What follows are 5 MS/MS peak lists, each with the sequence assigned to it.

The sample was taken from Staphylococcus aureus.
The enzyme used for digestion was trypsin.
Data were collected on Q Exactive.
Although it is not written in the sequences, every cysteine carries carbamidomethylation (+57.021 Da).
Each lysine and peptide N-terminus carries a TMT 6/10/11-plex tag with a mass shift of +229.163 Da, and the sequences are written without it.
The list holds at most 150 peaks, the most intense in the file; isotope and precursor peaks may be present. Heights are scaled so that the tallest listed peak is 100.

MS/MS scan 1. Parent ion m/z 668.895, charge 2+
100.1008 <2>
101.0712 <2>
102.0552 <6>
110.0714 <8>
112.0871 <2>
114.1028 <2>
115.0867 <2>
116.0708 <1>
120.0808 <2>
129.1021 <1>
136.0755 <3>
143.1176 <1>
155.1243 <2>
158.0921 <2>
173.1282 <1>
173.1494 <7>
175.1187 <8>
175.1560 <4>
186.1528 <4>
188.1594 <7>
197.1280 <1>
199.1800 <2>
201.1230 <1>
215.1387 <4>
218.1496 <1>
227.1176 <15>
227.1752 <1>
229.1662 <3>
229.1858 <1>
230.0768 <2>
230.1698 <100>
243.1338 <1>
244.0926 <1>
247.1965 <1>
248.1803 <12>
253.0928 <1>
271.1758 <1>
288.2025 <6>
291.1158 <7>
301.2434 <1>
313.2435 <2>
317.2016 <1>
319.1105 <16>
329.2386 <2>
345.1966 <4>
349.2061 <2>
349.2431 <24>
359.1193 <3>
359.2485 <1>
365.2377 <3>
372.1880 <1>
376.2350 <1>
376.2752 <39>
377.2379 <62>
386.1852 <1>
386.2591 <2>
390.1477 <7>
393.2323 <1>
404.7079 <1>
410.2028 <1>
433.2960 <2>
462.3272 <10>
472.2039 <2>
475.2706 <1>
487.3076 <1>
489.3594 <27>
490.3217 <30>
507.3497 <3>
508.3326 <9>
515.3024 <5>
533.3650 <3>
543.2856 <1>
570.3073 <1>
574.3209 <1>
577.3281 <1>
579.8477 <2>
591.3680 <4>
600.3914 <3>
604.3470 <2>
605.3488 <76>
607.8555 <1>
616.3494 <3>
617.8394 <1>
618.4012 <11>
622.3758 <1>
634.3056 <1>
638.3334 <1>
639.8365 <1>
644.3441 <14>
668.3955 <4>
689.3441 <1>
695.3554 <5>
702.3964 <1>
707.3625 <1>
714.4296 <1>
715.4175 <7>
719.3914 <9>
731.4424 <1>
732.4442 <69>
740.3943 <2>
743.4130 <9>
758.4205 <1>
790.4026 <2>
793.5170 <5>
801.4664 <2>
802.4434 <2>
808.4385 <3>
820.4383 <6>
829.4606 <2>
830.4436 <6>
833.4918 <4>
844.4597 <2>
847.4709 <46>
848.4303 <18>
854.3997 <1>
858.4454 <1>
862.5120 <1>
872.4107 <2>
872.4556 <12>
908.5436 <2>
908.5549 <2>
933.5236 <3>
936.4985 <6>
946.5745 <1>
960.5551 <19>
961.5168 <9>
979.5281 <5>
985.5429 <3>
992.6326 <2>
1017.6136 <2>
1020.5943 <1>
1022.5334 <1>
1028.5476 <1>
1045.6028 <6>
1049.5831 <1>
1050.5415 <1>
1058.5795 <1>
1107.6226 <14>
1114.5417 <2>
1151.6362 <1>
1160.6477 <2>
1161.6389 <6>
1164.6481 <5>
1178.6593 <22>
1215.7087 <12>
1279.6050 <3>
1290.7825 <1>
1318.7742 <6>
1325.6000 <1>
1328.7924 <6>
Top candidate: FIDNELK (almost certain)
Formula: C56[13C]8H103N11[15N]2O17; Share of listed intensity explained: 60%
Peak identities: 102.0552 (immonium E), 120.0808 (immonium F), 215.1387 (int(EL-CO)), 230.0768 (int(DN)), 230.1698 (whole tag), 243.1338 (int(EL)), 244.0926 (int(NE)), 349.2431 (a1), 359.1193 (int(DNE)), 359.2485 (y1-NH3), 376.2752 (y1), 377.2379 (b1), 462.3272 (a2), 472.2039 (int(IDNE)), 489.3594 (y2), 490.3217 (b2), 600.3914 (y3-H2O), 605.3488 (b3), 618.4012 (y3), 714.4296 (y4-H2O), 715.4175 (y4-NH3), 719.3914 (b4), 732.4442 (y4), 820.4383 (a5), 829.4606 (y5-H2O), 830.4436 (y5-NH3), 847.4709 (y5), 848.4303 (b5), 933.5236 (a6), 960.5551 (y6), 961.5168 (b6)

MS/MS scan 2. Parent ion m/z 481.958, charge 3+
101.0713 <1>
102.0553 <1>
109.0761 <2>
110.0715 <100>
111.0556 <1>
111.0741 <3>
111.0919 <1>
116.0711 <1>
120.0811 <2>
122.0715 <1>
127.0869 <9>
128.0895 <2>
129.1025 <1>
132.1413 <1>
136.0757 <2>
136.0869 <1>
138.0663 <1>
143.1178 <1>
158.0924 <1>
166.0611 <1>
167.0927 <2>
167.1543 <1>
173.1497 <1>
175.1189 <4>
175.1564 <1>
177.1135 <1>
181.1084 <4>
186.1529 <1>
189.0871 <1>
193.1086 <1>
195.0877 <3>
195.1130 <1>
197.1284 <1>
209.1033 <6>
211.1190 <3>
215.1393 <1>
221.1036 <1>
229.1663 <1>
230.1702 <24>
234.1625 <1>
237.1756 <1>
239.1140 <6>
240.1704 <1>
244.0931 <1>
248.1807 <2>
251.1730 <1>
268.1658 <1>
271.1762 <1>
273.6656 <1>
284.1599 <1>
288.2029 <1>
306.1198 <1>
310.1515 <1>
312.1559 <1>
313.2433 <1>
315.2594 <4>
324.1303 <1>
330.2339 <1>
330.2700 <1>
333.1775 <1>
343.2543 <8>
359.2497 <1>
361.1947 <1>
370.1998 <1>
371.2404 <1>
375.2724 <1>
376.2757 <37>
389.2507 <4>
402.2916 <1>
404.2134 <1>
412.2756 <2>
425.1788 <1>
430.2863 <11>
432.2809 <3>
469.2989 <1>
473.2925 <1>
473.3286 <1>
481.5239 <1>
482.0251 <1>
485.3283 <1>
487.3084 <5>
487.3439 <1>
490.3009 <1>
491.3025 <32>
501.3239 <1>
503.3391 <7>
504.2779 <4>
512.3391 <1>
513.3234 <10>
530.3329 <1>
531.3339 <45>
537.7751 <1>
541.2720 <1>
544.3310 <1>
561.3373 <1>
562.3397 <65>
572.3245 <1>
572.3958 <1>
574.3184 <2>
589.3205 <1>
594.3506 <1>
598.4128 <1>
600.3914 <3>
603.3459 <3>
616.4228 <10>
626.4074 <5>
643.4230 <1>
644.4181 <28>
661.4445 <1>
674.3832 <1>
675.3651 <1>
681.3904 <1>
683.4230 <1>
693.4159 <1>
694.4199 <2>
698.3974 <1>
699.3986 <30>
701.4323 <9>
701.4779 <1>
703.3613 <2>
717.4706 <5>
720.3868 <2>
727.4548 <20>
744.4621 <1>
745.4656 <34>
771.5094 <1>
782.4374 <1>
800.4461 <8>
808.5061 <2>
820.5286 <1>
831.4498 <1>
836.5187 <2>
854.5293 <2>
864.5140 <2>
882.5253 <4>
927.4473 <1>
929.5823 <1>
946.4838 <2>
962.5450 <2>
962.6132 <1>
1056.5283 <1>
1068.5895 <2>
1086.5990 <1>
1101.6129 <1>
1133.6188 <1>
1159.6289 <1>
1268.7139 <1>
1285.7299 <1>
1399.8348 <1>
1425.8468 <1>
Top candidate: LSTITHADK (almost certain)
Formula: C58[13C]8H112N14[15N]2O19; Share of listed intensity explained: 79%
Peak identities: 110.0715 (immonium H), 111.0741 (immonium H 13C), 181.1084 (int(HA-CO)), 189.0871 (int(ST)), 197.1284 (int(TI-H2O)), 209.1033 (int(HA)), 211.1190 (int(TH-CO)), 215.1393 (int(TI)), 221.1036 (int(TH-H2O)), 230.1702 (whole tag), 239.1140 (int(TH)), 310.1515 (int(THA)), 315.2594 (a1), 324.1303 (int(HAD)), 343.2543 (b1), 359.2497 (y1-NH3), 376.2757 (y1), 402.2916 (a2), 412.2756 (b2-H2O), 425.1788 (int(THAD)), 430.2863 (b2), 473.2925 (y2-H2O), 491.3025 (y2), 503.3391 (a3), 513.3234 (b3-H2O), 531.3339 (b3), 544.3310 (y3-H2O), 562.3397 (y3), 616.4228 (a4), 626.4074 (b4-H2O), 644.4181 (b4), 681.3904 (y4-H2O), 699.3986 (y4), 717.4706 (a5), 727.4548 (b5-H2O), 745.4656 (b5), 782.4374 (y5-H2O), 800.4461 (y5), 854.5293 (a6), 864.5140 (b6-H2O), 882.5253 (b6), 1068.5895 (b8), 1101.6129 (y8)

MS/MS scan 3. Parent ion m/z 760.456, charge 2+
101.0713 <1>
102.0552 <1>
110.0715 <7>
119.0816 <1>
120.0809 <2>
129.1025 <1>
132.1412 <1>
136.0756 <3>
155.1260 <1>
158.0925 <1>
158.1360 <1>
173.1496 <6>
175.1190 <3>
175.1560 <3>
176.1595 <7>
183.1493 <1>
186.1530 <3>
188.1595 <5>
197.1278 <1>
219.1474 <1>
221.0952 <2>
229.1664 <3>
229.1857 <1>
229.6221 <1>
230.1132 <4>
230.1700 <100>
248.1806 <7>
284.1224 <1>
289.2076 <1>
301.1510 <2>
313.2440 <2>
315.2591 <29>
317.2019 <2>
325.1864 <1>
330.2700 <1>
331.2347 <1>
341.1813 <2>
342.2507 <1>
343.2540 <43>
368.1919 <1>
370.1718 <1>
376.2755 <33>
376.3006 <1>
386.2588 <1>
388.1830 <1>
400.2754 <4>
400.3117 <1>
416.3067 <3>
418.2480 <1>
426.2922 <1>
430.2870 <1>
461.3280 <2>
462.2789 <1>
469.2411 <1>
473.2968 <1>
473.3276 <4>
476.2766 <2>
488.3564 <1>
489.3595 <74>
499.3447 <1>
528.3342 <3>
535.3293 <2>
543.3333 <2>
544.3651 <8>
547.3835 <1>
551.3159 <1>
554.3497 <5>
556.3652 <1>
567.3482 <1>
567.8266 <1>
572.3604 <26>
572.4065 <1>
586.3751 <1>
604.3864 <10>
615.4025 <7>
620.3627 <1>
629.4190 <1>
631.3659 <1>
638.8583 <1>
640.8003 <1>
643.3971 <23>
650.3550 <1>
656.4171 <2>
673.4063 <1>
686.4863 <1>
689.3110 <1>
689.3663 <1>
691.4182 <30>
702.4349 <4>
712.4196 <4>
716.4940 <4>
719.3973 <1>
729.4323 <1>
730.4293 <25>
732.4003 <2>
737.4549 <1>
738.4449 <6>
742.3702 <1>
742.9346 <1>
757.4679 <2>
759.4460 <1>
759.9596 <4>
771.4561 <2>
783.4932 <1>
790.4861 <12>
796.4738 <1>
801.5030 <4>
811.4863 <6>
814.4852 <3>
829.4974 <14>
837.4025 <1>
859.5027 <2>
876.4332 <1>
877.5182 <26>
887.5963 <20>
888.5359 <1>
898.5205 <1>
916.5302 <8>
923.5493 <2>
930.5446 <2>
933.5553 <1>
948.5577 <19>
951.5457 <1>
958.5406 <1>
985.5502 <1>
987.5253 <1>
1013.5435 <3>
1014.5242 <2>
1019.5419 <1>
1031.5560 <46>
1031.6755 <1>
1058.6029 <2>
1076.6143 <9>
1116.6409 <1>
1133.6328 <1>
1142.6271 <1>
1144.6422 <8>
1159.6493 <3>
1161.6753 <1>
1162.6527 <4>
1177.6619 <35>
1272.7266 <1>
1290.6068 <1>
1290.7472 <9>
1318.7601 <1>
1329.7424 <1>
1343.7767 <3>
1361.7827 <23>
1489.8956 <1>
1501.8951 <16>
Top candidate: ITQASVSDLK (almost certain)
Formula: C61[13C]8H120N14[15N]2O21; Share of listed intensity explained: 73%
Peak identities: 101.0713 (immonium Q), 230.1132 (int(TQ)), 230.1700 (whole tag), 301.1510 (int(TQA)), 315.2591 (a1), 343.2540 (b1), 376.2755 (y1), 388.1830 (int(TQAS)), 416.3067 (a2), 426.2922 (b2-H2O), 489.3595 (y2), 544.3651 (a3), 554.3497 (b3-H2O), 572.3604 (b3), 586.3751 (y3-H2O), 604.3864 (y3), 615.4025 (a4), 643.3971 (b4), 673.4063 (y4-H2O), 691.4182 (y4), 702.4349 (a5), 712.4196 (b5-H2O), 730.4293 (b5), 790.4861 (y5), 801.5030 (a6), 811.4863 (b6-H2O), 829.4974 (b6), 859.5027 (y6-H2O), 877.5182 (y6), 888.5359 (a7), 898.5205 (b7-H2O), 916.5302 (b7), 930.5446 (y7-H2O), 948.5577 (y7), 1013.5435 (b8-H2O), 1014.5242 (b8-NH3), 1031.5560 (b8), 1058.6029 (y8-H2O), 1076.6143 (y8), 1116.6409 (a9), 1144.6422 (b9), 1159.6493 (y9-H2O), 1177.6619 (y9)

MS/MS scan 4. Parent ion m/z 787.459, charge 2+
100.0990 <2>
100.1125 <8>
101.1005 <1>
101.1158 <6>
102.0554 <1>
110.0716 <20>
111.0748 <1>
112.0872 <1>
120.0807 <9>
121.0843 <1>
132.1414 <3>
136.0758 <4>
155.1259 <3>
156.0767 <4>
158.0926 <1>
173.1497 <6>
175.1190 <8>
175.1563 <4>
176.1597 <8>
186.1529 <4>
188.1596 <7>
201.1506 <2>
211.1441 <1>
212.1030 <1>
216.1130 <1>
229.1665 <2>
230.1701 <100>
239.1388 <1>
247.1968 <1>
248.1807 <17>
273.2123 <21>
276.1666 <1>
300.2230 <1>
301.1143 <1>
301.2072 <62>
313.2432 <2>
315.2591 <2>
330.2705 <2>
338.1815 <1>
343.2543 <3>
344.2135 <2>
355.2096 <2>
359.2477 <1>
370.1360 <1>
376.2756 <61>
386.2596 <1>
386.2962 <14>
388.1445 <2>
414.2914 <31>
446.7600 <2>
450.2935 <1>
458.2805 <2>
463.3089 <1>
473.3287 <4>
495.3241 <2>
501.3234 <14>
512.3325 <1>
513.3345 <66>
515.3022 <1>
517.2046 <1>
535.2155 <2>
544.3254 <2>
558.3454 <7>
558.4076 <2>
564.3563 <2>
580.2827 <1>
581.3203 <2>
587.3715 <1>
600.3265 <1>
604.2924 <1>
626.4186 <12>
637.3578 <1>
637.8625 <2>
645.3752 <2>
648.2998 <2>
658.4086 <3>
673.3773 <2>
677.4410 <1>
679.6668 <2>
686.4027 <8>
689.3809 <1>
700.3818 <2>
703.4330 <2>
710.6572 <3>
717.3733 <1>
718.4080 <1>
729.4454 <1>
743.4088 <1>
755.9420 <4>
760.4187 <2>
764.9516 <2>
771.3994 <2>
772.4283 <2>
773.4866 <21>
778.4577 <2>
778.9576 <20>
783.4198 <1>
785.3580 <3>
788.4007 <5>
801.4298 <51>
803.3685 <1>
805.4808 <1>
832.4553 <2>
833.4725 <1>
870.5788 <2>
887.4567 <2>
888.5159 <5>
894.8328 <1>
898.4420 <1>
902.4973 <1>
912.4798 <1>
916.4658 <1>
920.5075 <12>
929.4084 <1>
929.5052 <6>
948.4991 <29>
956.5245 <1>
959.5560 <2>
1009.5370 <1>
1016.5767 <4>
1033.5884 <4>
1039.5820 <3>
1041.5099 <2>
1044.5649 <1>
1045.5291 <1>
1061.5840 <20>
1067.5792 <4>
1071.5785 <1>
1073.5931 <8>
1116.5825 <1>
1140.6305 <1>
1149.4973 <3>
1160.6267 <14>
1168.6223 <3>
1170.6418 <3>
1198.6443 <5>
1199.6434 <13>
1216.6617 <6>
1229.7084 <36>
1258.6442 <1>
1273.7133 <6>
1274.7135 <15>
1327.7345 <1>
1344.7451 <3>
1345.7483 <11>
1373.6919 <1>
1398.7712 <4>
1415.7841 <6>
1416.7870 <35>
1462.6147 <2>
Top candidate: AISGGADFIHK (almost certain)
Formula: C66[13C]8H118N16[15N]2O19; Share of listed intensity explained: 62%
Peak identities: 110.0716 (immonium H), 111.0748 (immonium H 13C), 120.0807 (immonium F), 121.0843 (immonium F 13C), 230.1701 (whole tag), 273.2123 (a1), 301.1143 (int(GGAD)), 301.2072 (b1), 359.2477 (y1-NH3), 376.2756 (y1), 386.2962 (a2), 414.2914 (b2), 473.3287 (a3), 495.3241 (y2-H2O), 501.3234 (b3), 513.3345 (y2), 558.3454 (b4), 626.4186 (y3), 637.3578 (y10++), 658.4086 (a6), 686.4027 (b6), 773.4866 (y4), 778.4577 (precursor-H2O++), 783.4198 (b7-H2O), 801.4298 (b7), 888.5159 (y5), 920.5075 (a8), 948.4991 (b8), 959.5560 (y6), 1016.5767 (y7), 1033.5884 (a9), 1061.5840 (b9), 1073.5931 (y8), 1160.6267 (y9), 1170.6418 (a10), 1198.6443 (b10), 1273.7133 (y10)

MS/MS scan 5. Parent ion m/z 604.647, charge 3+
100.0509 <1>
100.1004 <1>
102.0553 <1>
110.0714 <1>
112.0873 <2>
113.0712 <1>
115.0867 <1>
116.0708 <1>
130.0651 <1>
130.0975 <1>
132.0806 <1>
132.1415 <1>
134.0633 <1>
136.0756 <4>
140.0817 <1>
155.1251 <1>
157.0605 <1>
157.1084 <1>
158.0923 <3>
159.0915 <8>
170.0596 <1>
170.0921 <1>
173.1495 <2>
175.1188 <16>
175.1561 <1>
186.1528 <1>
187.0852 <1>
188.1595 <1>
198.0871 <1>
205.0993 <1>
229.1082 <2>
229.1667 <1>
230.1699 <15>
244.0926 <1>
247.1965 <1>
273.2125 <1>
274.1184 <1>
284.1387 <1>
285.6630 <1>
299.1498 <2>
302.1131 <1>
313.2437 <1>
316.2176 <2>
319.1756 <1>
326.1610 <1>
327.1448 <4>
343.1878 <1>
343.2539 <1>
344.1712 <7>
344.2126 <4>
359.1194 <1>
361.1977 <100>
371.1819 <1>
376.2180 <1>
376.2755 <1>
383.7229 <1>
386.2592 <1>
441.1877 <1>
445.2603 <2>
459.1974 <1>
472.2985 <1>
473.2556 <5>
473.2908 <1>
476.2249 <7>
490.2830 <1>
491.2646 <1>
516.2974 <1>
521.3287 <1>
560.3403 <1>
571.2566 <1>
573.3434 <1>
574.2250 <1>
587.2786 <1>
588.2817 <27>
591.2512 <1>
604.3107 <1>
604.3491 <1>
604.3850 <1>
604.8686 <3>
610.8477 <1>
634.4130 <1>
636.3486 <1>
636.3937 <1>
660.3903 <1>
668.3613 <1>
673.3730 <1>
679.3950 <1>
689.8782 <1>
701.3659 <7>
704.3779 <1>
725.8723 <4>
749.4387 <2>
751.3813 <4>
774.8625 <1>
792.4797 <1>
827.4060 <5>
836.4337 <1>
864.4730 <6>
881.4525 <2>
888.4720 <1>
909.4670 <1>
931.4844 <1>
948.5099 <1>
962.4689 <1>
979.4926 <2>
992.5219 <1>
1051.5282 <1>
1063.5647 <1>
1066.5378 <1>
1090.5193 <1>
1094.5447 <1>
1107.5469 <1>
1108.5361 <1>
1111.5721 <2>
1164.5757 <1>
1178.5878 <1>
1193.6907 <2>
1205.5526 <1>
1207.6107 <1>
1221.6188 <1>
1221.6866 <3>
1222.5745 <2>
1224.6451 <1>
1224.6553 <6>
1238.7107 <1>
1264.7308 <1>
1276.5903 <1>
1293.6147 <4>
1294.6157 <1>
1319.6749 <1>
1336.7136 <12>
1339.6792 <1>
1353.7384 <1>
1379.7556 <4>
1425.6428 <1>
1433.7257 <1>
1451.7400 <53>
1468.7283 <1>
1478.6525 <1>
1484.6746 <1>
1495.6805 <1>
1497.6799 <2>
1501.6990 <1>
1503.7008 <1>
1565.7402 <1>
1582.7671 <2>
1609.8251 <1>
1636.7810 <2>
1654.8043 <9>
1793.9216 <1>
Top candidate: NEDIYKDDWR (almost certain)
Formula: C75[13C]8H124N18[15N]2O25; Share of listed intensity explained: 73%
Peak identities: 102.0553 (immonium E), 112.0873 (immonium R-NH3), 136.0756 (immonium Y), 157.1084 (y1-H2O), 158.0923 (y1-NH3), 159.0915 (immonium W), 175.1188 (y1), 230.1699 (whole tag), 274.1184 (int(DW-CO)), 302.1131 (int(DW)), 316.2176 (a1), 343.1878 (y2-H2O), 344.1712 (y2-NH3), 344.2126 (b1), 361.1977 (y2), 445.2603 (a2), 459.1974 (y3-NH3), 473.2556 (b2), 473.2908 (int(KD)), 476.2249 (y3), 521.3287 (int(YK)), 571.2566 (b3-NH3), 574.2250 (y4-NH3), 588.2817 (b3), 591.2512 (y4), 634.4130 (int(IYK)), 673.3730 (a4), 701.3659 (b4), 749.4387 (int(DIYK)), 751.3813 (int(YKDD)), 931.4844 (y5-NH3), 948.5099 (y5), 1094.5447 (y6-NH3), 1111.5721 (y6), 1193.6907 (a6), 1221.6866 (b6), 1224.6553 (y7), 1319.6749 (b7-NH3), 1336.7136 (b7), 1339.6792 (y8), 1433.7257 (b8-H2O), 1451.7400 (b8), 1468.7283 (y9)